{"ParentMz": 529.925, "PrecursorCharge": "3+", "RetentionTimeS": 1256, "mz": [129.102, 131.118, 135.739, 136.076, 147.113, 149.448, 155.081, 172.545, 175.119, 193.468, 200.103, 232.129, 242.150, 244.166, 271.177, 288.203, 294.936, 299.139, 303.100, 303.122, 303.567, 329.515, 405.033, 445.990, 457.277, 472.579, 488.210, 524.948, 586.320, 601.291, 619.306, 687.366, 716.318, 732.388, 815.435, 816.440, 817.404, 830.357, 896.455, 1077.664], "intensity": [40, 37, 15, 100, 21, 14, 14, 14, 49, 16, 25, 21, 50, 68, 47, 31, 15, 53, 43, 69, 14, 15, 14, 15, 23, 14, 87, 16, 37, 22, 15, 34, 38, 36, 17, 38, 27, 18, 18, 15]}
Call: RSEDLDNATEVNPK
Conf.: 0.99
Could also be: none
Molecular formula: C64H106N20O27
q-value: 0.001
Source protein: Sciellin (SCEL, O95171)
Location: 346-359
Taxon: Homo sapiens
Neutral mass: 1586.753 Da
Order not fixed by the main ion series: R1-D4, V11-N12
Fragment annotation:
ion	m/z
y1 +K	147.113
y2 +P	244.166
y4 +VN	457.277
y5 +E	586.320
y6 +T	687.366
b4	488.210
b5 +L	601.291
b6 +D	716.318
b7 +N	830.357
y1-H2O	129.102

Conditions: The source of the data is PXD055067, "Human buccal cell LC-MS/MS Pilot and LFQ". The analysed material came from Homo sapiens. Recorded for this sample: material: buccal epithelial cells; clinical group: schizophrenia. The digesting enzyme was trypsin. The measurements used Q Exactive HF-X as the mass spectrometer and HCD for fragmentation.